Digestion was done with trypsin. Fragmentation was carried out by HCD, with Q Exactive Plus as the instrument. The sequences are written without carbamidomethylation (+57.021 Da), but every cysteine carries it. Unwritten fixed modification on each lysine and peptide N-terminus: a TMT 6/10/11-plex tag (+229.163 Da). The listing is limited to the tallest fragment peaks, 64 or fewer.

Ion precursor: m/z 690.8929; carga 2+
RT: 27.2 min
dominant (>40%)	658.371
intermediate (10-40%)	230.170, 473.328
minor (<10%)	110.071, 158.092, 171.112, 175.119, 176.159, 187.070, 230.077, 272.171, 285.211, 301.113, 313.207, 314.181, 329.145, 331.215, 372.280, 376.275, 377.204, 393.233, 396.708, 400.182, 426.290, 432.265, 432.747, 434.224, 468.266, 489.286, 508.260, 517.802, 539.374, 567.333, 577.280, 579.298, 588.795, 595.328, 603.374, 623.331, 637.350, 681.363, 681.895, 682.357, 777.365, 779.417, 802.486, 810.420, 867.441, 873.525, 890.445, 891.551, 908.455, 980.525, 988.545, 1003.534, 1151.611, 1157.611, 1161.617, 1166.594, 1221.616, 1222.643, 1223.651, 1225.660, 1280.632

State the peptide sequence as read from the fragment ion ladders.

The uncharged mass of the precursor at m/z 690.8929 (2+) is 1379.771 Da.

y series, read from the C-terminus, starting from water plus a proton (19.018):
y1 376.275: +357.257 = K(+229.16)
y2 473.328: +97.053 = P
y? 802.486: +329.158 = residues left unassigned
y? 873.525: +71.039 = A
y? 988.545: +115.020 = D
From the last y ion up to MH+: 392.23 = Y with the terminal +229.16

b ladder as read from the N-terminus, with a proton (1.007) as the base:
b1 393.233: +392.226 = Y with the terminal +229.16
b2 508.260: +115.027 = D
b3 579.298: +71.038 = A
b5 779.417: +200.119 = maybe L/I + S, or T + V; order not shown
b6 908.455: +129.038 = E
Difference between MH+ less water and the last b ion: 454.31 = maybe K(+229.16) + P; order not shown

Reading, N- to C-terminus: YDA<gap 200.119>EPK (unresolved stretches are given as masses).

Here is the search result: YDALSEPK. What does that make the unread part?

The gap of 200.119 is LS, calculated 200.116.
The peptide's calculated mass is 1379.770 Da.

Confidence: 0.99
Fragment matches:
230.170	whole tag
376.275	y1
393.233	b1
473.328	y2
508.260	b2
579.298	b3
779.417	b5
802.486	y5
873.525	y6
890.445	b6-H2O
908.455	b6
988.545	y7